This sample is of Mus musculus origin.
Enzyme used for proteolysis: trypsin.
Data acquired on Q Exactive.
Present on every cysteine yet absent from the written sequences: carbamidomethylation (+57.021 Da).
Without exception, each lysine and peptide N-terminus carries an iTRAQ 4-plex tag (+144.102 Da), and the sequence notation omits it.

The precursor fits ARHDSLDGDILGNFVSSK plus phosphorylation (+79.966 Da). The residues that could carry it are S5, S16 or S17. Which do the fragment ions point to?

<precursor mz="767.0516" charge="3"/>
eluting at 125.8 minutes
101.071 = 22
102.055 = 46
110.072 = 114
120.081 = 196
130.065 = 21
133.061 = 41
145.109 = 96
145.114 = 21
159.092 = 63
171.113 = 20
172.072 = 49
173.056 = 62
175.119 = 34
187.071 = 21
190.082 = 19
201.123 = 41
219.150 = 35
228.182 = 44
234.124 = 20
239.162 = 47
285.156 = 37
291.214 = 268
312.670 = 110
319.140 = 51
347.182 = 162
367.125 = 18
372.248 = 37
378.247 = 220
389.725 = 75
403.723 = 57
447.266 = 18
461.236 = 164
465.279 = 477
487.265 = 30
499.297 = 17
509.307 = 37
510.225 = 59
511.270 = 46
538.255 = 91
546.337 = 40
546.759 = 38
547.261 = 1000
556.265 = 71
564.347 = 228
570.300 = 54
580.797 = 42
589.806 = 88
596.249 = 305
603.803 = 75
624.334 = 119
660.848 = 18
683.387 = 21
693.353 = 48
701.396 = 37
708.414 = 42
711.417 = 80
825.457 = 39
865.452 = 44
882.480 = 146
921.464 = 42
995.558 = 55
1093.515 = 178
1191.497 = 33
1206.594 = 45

The modification is assigned to S5: ARHDS[+79.9663]LDGDILGNFVSSK. The site that agrees with y3 at 465.279, y4 at 564.347 and b9(2+) at 596.249 is S5 and not S16. y3 at 465.279, y4 at 564.347 and b9(2+) at 596.249: consistent with S5, not with S17.

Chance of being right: 99%
Fragment assignments: 291.21 = y1, 378.25 = y2, 465.28 = y3, 564.35 = y4, 711.42 = y5, 825.46 = y6, 882.48 = y7, 995.56 = y8, 372.25 = b2, 509.31 = b3, 624.33 = b4, 312.67 = b4(2+), 510.23 = b7(2+), 1191.50 = b9, 596.25 = b9(2+), 447.27 = y3-H2O, 546.34 = y4-H2O, 865.45 = y7-NH3, 693.35 = b5-H3PO4, 347.18 = b5-H3PO4(2+), 403.72 = b6-H3PO4(2+), 921.46 = b7-H3PO4, 461.24 = b7-H3PO4(2+), 1093.52 = b9-H3PO4, 547.26 = b9-H3PO4(2+), 1206.59 = b10-H3PO4, 603.80 = b10-H3PO4(2+), 171.11 = internal LG, 172.07 = internal GN, 173.06 = internal DG, 285.16 = internal LGN, 319.14 = internal GNF, 110.07 = imm. H, 120.08 = imm. F, 145.11 = intact tag